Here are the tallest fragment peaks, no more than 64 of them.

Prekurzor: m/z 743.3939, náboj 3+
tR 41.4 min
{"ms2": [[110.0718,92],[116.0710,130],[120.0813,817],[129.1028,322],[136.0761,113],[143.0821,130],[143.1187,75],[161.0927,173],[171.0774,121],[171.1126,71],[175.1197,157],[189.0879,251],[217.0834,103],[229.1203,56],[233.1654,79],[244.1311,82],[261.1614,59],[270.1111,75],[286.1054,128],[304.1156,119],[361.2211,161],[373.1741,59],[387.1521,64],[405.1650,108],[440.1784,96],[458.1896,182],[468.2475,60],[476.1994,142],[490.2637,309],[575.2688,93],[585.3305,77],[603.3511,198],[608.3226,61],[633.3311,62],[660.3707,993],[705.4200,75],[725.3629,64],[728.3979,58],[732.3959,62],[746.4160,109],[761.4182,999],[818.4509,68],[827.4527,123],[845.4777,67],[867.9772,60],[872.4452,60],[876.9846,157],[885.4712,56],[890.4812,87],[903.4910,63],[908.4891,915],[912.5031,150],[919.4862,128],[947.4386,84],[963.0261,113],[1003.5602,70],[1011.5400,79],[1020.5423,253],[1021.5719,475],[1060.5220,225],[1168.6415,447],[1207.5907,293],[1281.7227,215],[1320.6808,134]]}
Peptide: STDTAVEDKLFLFTGIESVR 0.99
Mods: none
Theoretical neutral mass: 2227.1372 Da
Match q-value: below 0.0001
Protein: 3-hydroxyacyl-[acyl-carrier-protein] dehydratase FabZ (fabZ, P61452)
Position in protein: 82-101
Organism: Nitratidesulfovibrio vulgaris
Neutral mass: 2227.160 Da
Order taken from the database: S1-T2, E7-D8, S18-V19
Ions assigned: {"120.0813": "imm F", "143.1187": "int. AV-CO", "161.0927": "a2", "171.0774": "b2-H2O", "171.1126": "int. AV", "175.1197": "y1", "189.0879": "b2", "217.0834": "int. TD", "229.1203": "int. VE", "233.1654": "int. LF-CO", "244.1311": "int. DK", "261.1614": "int. LF", "286.1054": "b3-H2O", "304.1156": "b3", "361.2211": "y3", "373.1741": "int. EDK", "387.1521": "b4-H2O", "405.1650": "b4", "458.1896": "b5-H2O", "476.1994": "b5", "490.2637": "y4", "575.2688": "b6", "603.3511": "y5", "660.3707": "y6", "705.4200": "y12++", "761.4182": "y7", "818.4509": "y14-H2O++", "827.4527": "y14++", "867.9772": "y15-H2O++", "876.9846": "y15++", "890.4812": "y8-H2O", "903.4910": "y16-H2O++", "908.4891": "y8", "912.5031": "y16++", "947.4386": "b9", "963.0261": "y17++", "1003.5602": "y9-H2O", "1011.5400": "y18-H2O++", "1020.5423": "y18++", "1021.5719": "y9", "1060.5220": "b10", "1168.6415": "y10", "1207.5907": "b11", "1281.7227": "y11", "1320.6808": "b12"}

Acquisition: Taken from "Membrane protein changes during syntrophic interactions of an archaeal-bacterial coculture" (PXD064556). The study covers Nitratidesulfovibrio vulgaris str. Hildenborough and Methanococcus maripaludis S2. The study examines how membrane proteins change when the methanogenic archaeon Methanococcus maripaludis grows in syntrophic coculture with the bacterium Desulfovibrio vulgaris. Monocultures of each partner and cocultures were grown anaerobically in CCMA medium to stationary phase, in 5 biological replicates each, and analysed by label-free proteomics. Conditions of this sample: material: whole cells; medium: CCMA medium, anaerobic, 37 °C; time: stationary phase. The peptides come from proteins digested with trypsin. Acquisition: HCD on Orbitrap Exploris 480.